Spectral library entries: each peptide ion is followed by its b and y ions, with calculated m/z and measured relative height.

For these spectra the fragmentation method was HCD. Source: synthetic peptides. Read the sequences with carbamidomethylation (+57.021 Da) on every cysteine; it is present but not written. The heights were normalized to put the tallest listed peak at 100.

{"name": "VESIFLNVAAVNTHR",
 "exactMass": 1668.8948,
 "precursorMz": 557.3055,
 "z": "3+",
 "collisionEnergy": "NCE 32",
 "productMz": [175.119, 229.118, 312.178, 313.672, 316.150, 349.191, 384.709, 413.226, 434.243, 491.265, 527.268, 547.807, 576.303, 621.341, 626.337, 677.883, 689.387, 697.374, 721.399, 768.411, 785.920, 803.430, 867.480, 981.522, 1094.607, 1241.675],
 "abundance": [14, 55, 3, 2, 15, 7, 7, 8, 3, 10, 28, 10, 4, 20, 29, 4, 1, 61, 9, 100, 3, 5, 24, 38, 12, 6],
 "annotation": ["y1", "b2", "y2", "y5++", "b3", "y6++", "y7++", "y3", "y8++", "y9++", "y4", "y10++", "b5", "y11++", "y5", "y12++", "b6", "y6", "y13++", "y7", "y14++", "b7", "y8", "y9", "y10", "y11"]}

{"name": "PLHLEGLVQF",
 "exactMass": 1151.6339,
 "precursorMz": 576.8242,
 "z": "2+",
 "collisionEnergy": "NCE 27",
 "productMz": [166.086, 211.144, 294.145, 348.203, 380.721, 430.255, 461.287, 494.285, 563.319, 590.330, 647.351, 760.435, 859.504, 987.562],
 "abundance": [40, 11, 27, 6, 18, 15, 7, 15, 4, 12, 16, 100, 89, 23],
 "annotation": ["y1", "b2", "y2", "b3", "b7++", "b8++", "b4", "b9++", "y5", "b5", "b6", "b7", "b8", "b9"]}

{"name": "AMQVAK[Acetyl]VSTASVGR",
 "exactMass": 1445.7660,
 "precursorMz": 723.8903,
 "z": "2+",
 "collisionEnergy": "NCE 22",
 "productMz": [175.119, 203.085, 232.140, 331.143, 331.209, 418.241, 430.212, 489.278, 501.249, 509.288, 558.822, 590.326, 608.324, 622.852, 671.354, 677.358, 688.372, 770.423, 776.426, 857.455, 946.532, 958.503, 1017.569, 1029.540, 1116.637, 1215.640, 1244.696],
 "abundance": [2, 6, 28, 50, 11, 31, 33, 17, 28, 2, 4, 25, 2, 47, 51, 100, 5, 50, 81, 12, 58, 3, 81, 9, 43, 2, 7],
 "annotation": ["y1", "b2", "y2", "b3", "y3", "y4", "b4", "y5", "b5", "y10++", "y11++", "y6", "b12++", "y12++", "b6", "y7", "y13++", "b7", "y8", "b8", "y9", "b9", "y10", "b10", "y11", "b12", "y12"]}

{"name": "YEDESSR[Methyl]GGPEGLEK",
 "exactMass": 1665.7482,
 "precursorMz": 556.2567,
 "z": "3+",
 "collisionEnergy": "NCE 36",
 "productMz": [147.113, 276.155, 293.113, 389.239, 408.140, 446.261, 478.762, 522.278, 565.794, 575.304, 630.315, 672.356, 687.828, 729.378, 752.350, 786.399, 1130.580],
 "abundance": [40, 30, 23, 6, 5, 26, 3, 6, 27, 2, 34, 5, 100, 3, 61, 12, 3],
 "annotation": ["y1", "y2", "b2", "y3", "b3", "y4", "y9++", "y10++", "y11++", "y5", "y12++", "y6", "y13++", "y7", "y14++", "y8", "y11"]}

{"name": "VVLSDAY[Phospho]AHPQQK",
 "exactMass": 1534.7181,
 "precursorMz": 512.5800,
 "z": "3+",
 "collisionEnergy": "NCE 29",
 "productMz": [147.113, 199.144, 275.171, 312.228, 403.230, 476.208, 500.283, 511.726, 569.240, 612.756, 637.342, 669.298, 708.379, 718.832, 951.408, 1022.445, 1137.472, 1224.505],
 "abundance": [6, 49, 5, 1, 2, 3, 54, 25, 36, 81, 11, 100, 12, 11, 14, 10, 10, 11],
 "annotation": ["y1", "b2", "y2", "b3", "y3", "y7++", "y4", "y8++", "y9++", "y10++", "y5", "y11++", "y6", "y12++", "y7", "y8", "y9", "y10"]}

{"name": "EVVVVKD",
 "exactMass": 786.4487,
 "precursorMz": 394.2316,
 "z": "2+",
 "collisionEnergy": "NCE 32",
 "productMz": [134.045, 229.118, 262.140, 280.176, 328.187, 361.208, 460.277, 559.345],
 "abundance": [2, 12, 100, 2, 3, 44, 28, 22],
 "annotation": ["y1", "b2", "y2", "y5++", "b3", "y3", "y4", "y5"]}

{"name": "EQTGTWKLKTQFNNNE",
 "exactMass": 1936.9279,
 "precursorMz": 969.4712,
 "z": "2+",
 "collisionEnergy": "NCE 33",
 "productMz": [148.060, 258.108, 262.103, 359.156, 376.146, 490.189, 517.225, 637.258, 703.305, 711.362, 781.902, 790.397, 831.400, 838.923, 895.945, 944.484, 994.459, 1072.579, 1107.543, 1173.626, 1235.638, 1301.685, 1421.717, 1562.796, 1579.786],
 "abundance": [8, 100, 29, 15, 25, 22, 16, 14, 15, 7, 10, 5, 15, 14, 8, 45, 32, 22, 25, 14, 22, 12, 15, 7, 7],
 "annotation": ["y1", "b2", "y2", "b3", "y3", "y4", "b5", "y5", "b6", "y11++", "b13++", "y13++", "b7", "b14++", "b15++", "b8", "y8", "b9", "y9", "b10", "y10", "b11", "y11", "b13", "y13"]}

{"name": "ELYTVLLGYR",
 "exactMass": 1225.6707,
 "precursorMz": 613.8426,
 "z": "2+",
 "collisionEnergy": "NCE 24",
 "productMz": [175.119, 243.134, 338.182, 360.724, 395.204, 406.197, 411.248, 492.779, 507.245, 508.288, 606.313, 621.372, 719.397, 720.440, 821.488, 832.482, 984.551],
 "abundance": [6, 48, 9, 1, 79, 10, 3, 13, 7, 53, 6, 100, 5, 37, 44, 2, 42],
 "annotation": ["y1", "b2", "y2", "y6++", "y3", "b3", "y7++", "y8++", "b4", "y4", "b5", "y5", "b6", "y6", "y7", "b7", "y8"]}

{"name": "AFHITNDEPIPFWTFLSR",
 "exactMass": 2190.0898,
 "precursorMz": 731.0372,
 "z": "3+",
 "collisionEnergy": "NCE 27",
 "productMz": [175.119, 262.151, 356.172, 375.235, 400.190, 464.712, 469.256, 513.238, 522.303, 527.279, 569.780, 570.303, 618.306, 623.351, 632.348, 684.346, 799.373, 809.430, 928.416, 956.499, 1025.469, 1053.552, 1138.553, 1166.636, 1263.688],
 "abundance": [2, 3, 5, 3, 2, 9, 6, 36, 7, 84, 2, 5, 1, 14, 1, 4, 13, 31, 54, 14, 4, 100, 37, 2, 3],
 "annotation": ["y1", "y2", "b3", "y3", "b7++", "b8++", "b4", "b9++", "y4", "y8++", "b10++", "b5", "b11++", "y5", "y10++", "b6", "b7", "y6", "b8", "y7", "b9", "y8", "b10", "y9", "y10"]}

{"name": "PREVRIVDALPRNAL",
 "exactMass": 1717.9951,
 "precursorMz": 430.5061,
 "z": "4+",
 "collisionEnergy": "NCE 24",
 "productMz": [132.102, 285.672, 473.283, 483.280, 506.295, 518.799, 529.974, 570.336, 575.341],
 "abundance": [3, 8, 1, 32, 8, 100, 24, 54, 11],
 "annotation": ["y1", "y5++", "y4", "b8++", "b13+++", "b9++", "b14+++", "y5", "b10++"]}